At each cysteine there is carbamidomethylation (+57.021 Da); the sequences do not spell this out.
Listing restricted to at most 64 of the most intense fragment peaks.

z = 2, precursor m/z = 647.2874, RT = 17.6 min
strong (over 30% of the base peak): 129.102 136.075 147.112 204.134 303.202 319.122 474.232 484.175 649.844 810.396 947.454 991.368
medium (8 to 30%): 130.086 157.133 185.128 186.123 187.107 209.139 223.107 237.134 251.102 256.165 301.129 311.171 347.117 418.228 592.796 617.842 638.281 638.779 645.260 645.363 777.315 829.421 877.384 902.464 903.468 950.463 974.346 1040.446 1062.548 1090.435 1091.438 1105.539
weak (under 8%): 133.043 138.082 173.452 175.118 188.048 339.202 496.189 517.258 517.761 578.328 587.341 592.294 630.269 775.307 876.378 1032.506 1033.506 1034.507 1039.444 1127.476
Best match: CWHYTQDVGK
Est. probability: 99%
Not ruled out: none close
Chemical formula: C57H80N16O17S
Share of listed intensity explained: 64%
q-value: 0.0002
Organism: Escherichia coli
Measured neutral mass: 1292.560 Da
Order not shown by the fragments: C1-W2, Y4-Q6
Interpreted peaks: 147.112: y1, 204.134: y2, 303.202: y3, 418.228: y4, 810.396: y7, 947.454: y8, 474.232: y8^2+, 347.117: b2, 484.175: b3, 991.368: b7, 496.189: b7^2+, 1090.435: b8, 129.102: y1-H2O, 130.086: y1-NH3, 186.123: y2-H2O, 187.107: y2-NH3, 974.346: b7-NH3, 133.043: a1, 319.122: a2, 638.281: precursor-H2O^2+, 638.779: precursor-NH3^2+, 301.129: internal HY, 136.075: Y immonium, 1091.438: b8 M+1

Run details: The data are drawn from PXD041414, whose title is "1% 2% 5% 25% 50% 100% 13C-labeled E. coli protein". The biological source of the sample is Escherichia coli. Experimental condition: material: cells; medium: M9 minimal medium with glucose; extract: TCA-acetone protein extract, FASP tryptic digest; treatment: 13C-glucose labelling; dose: 5% 13C atom abundance. The peptides come from proteins digested with trypsin. MS/MS on Orbitrap Fusion, fragmentation by HCD.